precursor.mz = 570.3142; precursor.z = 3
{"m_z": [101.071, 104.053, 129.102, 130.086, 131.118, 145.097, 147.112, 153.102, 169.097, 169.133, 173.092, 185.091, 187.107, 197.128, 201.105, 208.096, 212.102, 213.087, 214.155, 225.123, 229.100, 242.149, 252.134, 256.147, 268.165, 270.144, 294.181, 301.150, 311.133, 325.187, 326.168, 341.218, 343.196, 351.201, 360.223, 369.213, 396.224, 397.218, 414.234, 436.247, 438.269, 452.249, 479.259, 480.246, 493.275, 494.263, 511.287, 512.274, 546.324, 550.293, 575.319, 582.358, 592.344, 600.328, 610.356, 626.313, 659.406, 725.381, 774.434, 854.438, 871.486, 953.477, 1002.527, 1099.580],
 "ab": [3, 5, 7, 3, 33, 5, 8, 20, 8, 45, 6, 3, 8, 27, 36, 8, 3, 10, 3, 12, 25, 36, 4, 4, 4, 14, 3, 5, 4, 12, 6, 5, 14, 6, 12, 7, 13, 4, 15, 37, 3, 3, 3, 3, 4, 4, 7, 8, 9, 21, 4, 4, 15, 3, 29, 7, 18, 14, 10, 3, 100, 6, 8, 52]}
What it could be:
1. LQTAPVPMPDLK[+58.0055]NVK | medium
Observed mass: 1707.921 Da
Fragment ions:
immonium Q	101.071
immonium M	104.053
y1-H2O	129.102
y1-NH3	130.086
int TA-CO	145.097
y1	147.112
int AP	169.097
int PV-CO	169.133
int TA	173.092
int PD-CO	185.091
int PV	197.128
int PM-CO	201.105
int PD	213.087
a2	214.155
b2-NH3	225.123
int PM	229.100
b2	242.149
int TAP-H2O	252.134
int APV	268.165
int TAP	270.144
int PVP	294.181
int K[+58.0055]N	301.150
b3-H2O	325.187
b3-NH3	326.168
b3	343.196
y3	360.223
int TAPV	369.213
b4-H2O	396.224
b4	414.234
y7++	436.247
b5-H2O	493.275
b5-NH3	494.263
b5	511.287
int PDLK[+58.0055]	512.274
y4	546.324
y9++	550.293
a6	582.358
b6-H2O	592.344
b6	610.356
int PDLK[+58.0055]N	626.313
y5	659.406
int PDLK[+58.0055]NV	725.381
y6	774.434
y7	871.486
y8	1002.527
y9	1099.580

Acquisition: The sample is from Homo sapiens. Recombinant human tau 0N4R was phosphorylated in vitro by PKA followed by either GSK-3beta or SAPK4 to produce hyperphosphorylated tau. Phosphorylation sites were mapped by LC-MS/MS in three independent experiments for each kinase combination. Sample details: material: recombinant tau 0N4R protein; genotype: wild type tau; treatment: PKA then SAPK4 phosphorylation. The peptides come from proteins digested with trypsin. Spectra from Q Exactive.